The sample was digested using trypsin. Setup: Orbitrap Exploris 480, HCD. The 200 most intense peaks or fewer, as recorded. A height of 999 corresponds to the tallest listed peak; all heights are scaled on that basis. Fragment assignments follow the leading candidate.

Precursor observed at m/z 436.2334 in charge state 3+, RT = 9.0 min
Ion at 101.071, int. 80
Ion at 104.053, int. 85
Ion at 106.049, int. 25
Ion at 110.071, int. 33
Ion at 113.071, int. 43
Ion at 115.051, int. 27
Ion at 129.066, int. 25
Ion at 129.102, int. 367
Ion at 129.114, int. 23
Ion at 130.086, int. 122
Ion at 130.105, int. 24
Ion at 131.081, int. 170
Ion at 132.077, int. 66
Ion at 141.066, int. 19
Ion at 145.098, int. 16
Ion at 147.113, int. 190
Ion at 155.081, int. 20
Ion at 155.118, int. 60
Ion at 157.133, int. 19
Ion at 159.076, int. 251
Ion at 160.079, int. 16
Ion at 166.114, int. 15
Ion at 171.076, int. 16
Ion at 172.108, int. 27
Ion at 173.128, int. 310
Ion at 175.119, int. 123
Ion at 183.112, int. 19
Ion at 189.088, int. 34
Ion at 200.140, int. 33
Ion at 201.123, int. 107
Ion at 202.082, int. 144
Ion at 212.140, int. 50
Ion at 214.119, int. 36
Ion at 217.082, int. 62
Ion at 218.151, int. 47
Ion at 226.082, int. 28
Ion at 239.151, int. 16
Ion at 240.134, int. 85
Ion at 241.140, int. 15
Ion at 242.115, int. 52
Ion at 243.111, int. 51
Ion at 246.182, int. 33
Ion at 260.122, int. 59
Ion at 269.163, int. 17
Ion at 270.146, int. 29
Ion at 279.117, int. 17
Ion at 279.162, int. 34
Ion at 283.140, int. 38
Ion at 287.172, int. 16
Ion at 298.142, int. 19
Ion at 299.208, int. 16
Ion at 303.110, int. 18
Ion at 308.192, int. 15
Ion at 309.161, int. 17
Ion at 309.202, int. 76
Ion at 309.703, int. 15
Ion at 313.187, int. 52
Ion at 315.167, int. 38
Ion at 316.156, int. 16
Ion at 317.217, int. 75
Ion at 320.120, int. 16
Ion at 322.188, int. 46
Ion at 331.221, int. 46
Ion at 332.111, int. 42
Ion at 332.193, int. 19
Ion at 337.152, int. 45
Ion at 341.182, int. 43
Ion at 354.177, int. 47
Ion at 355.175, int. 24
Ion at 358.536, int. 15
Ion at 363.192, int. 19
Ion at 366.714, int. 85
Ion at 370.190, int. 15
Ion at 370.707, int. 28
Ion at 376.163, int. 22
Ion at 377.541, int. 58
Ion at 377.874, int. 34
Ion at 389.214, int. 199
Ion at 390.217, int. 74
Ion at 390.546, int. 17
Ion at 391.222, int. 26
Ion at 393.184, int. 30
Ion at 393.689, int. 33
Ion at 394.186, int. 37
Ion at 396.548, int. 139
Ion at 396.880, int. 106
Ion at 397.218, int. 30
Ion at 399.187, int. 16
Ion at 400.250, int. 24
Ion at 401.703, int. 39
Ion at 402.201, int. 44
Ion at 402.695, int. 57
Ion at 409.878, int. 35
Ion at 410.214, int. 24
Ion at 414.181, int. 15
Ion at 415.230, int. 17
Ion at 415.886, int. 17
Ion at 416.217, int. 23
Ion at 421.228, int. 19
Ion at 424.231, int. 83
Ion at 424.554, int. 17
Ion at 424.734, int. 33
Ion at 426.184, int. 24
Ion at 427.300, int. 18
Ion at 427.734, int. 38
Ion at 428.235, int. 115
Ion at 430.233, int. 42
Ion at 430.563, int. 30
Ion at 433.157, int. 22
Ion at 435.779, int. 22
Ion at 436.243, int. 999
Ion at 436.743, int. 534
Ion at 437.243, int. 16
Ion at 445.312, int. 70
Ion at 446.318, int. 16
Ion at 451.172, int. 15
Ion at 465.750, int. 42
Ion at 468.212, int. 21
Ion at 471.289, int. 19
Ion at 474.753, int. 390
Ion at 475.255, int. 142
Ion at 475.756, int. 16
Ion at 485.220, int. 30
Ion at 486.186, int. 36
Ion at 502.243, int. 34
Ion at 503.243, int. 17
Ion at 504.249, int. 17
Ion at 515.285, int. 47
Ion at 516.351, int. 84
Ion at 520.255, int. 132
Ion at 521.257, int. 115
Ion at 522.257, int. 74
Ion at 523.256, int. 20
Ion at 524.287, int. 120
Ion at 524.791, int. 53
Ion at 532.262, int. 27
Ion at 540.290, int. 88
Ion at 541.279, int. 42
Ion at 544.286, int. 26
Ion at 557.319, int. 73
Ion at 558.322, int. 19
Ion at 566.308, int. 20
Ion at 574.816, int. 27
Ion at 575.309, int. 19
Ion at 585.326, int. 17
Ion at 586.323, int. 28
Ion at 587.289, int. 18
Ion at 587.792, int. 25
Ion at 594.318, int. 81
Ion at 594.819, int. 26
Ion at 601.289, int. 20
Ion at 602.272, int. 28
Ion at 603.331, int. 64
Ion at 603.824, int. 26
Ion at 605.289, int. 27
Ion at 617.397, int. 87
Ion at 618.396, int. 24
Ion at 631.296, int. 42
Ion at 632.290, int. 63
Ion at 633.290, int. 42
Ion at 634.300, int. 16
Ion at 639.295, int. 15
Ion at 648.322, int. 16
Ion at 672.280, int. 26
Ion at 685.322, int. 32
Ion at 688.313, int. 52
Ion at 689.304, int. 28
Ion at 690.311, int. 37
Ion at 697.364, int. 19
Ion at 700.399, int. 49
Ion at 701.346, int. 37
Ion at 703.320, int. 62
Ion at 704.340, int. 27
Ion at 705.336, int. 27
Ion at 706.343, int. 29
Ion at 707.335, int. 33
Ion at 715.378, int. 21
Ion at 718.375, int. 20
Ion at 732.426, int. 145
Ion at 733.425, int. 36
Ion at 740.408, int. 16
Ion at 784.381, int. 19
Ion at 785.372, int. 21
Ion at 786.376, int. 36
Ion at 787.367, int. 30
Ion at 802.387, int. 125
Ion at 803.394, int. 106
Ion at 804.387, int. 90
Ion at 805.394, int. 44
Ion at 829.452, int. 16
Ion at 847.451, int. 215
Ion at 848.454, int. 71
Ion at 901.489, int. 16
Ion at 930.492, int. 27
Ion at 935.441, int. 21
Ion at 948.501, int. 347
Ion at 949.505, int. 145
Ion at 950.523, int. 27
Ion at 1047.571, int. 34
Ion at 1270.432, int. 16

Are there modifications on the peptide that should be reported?
Nope.

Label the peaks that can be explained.
y1 = 147.113; y2 = 246.182; y3 = 317.217; y4 = 445.312; y5 = 516.351; y6 = 617.397; y6++ = 309.202; y7 = 732.426; y7++ = 366.714; y8 = 847.451; y8++ = 424.231; y9 = 948.501; y9++ = 474.753; y10 = 1047.571; y10++ = 524.287; y11++ = 574.816; y12++ = 603.331; b2 = 159.076; b3 = 260.122; y1-H2O = 129.102; y1-NH3 = 130.086; y3-H2O = 299.208; y4-H2O = 427.300; y8-H2O = 829.452; y8-H2O++ = 415.230; y9-H2O = 930.492; y9-H2O++ = 465.750; y10-H2O++ = 515.285; y11-NH3++ = 566.308; y12-H2O++ = 594.318; b2-H2O = 141.066; b3-H2O = 242.115; b4-H2O = 341.182; b7-H2O = 672.280; a2 = 131.081; prec-H2O+++ = 430.233; int. TV-CO = 173.128; int. TV-H2O = 183.112; int. TD-CO = 189.088; int. AK = 200.140; int. TV = 201.123; int. TD = 217.082; int. TDD = 332.111; int. DTAK = 416.217; int. TDDT = 433.157; y1-H2O isotope = 130.105; b2 isotope = 160.079; y6++ isotope = 309.703; y8++ isotope = 424.734; y4 isotope = 446.318; y9++ isotope = 475.255; y9++ 2nd isotope = 475.756; y10++ isotope = 524.791; y12-H2O++ isotope = 594.819; y6 isotope = 618.396; y7 isotope = 733.425; y8 isotope = 848.454; y9 isotope = 949.505

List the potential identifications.
TGTVTDDTAKAVK, 0.99
Looks chimeric with: NQKMPGQMGNAK/3 at m/z 435.21, with y2 = 218.151; y3 = 332.193; y4 = 389.214; b4 = 502.243; y5 = 520.255; y7 = 705.336; b7 = 784.381; y8 = 802.387